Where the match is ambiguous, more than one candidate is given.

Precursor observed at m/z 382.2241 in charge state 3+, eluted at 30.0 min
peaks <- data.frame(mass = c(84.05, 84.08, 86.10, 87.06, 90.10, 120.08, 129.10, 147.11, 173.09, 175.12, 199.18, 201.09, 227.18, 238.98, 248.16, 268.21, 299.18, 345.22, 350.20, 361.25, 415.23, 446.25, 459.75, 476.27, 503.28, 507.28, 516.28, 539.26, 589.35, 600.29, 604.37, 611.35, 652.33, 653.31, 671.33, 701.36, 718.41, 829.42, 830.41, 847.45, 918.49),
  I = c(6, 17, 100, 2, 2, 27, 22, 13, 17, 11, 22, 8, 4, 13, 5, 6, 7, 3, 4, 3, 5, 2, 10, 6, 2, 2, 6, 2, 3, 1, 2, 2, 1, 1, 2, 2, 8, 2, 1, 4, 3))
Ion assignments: 147.11 y(1) +K, 248.16 y(2) +T, 361.25 y(3) +L, 604.37 y(5) +DK, 718.41 y(6) +N, 847.45 y(7) +E, 918.49 y(8) +A, 459.75 y(8)++, 227.18 b(2) +LL, 129.10 y(1)-H2O, 415.23 y(7)-H2O++, 507.28 y(9)-H2O++, 199.18 a(2), 173.09 internal AE-CO, 201.09 internal AE, 84.05 immonium E-H2O, 84.08 immonium K-NH3, 86.10 immonium L/I, 87.06 immonium N
Candidates:
1. LLAENDKLTK - 99%
PTMs: none
Formula: C50H89N13O17
Monoisotopic mass: 1143.6499 Da
Precursor error: +0.5 ppm
Explained intensity: 71%
Bond coverage: 7 of 9
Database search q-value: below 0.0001
Observed mass: 1143.650 Da

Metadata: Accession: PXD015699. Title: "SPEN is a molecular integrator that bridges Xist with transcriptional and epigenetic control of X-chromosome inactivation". Biological source: Mus musculus. Conditions of this sample: material: nuclear extract; extract: GFP-trap immunoprecipitate. Digest: trypsin. MS/MS on Q Exactive HF-X, fragmentation by HCD.